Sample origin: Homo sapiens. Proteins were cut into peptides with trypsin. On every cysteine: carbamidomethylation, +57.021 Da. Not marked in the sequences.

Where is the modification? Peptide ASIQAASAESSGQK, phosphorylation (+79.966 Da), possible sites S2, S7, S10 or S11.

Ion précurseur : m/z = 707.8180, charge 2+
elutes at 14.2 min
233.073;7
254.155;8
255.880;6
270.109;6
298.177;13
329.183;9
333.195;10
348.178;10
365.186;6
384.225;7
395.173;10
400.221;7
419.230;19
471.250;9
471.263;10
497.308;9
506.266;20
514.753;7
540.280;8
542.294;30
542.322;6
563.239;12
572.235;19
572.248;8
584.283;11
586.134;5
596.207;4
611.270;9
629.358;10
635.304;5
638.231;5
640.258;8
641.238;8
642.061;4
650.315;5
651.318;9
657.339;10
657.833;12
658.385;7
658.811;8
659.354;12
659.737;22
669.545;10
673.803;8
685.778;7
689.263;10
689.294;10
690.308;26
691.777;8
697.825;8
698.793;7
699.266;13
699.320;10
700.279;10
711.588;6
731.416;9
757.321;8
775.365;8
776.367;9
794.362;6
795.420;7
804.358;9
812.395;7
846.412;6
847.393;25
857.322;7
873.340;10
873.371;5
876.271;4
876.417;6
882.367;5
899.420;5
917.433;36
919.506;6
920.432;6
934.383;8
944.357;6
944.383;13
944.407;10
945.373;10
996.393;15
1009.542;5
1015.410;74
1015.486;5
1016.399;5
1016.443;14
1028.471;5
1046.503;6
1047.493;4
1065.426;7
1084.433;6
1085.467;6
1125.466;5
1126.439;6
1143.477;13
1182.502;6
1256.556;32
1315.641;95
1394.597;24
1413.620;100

The signal assigned to y5 at 506.266 and y6 at 635.304 is compatible with S7 and not with S10. Checked against y4 at 419.230, y5 at 506.266 and b10 at 996.393: S7 fits, no fit for S11. The observation of b6 at 542.294, y10 at 1015.410 and y12 at 1256.556 is consistent with S7 and inconsistent with S2. With the modification at S7, the peptide reads ASIQAAS(+79.97)AESSGQK.

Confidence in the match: 98%
Annotation: internal-SIQ at 329.183, internal-IQAA at 384.225, b4 at 400.221, y4 at 419.230, b5 at 471.250, y5 at 506.266, b6 at 542.294, y11-H2O 2+ at 563.239, y11 2+ at 572.235, y6 at 635.304, y8-H3PO4 at 775.365, y9-H3PO4 at 846.412, y8 at 873.340, y10-H3PO4 at 917.433, y9 at 944.383, b10 at 996.393, y10 at 1015.410, b11-H2O at 1065.426, y11-H2O at 1125.466, y11-NH3 at 1126.439, y11 at 1143.477, y12 at 1256.556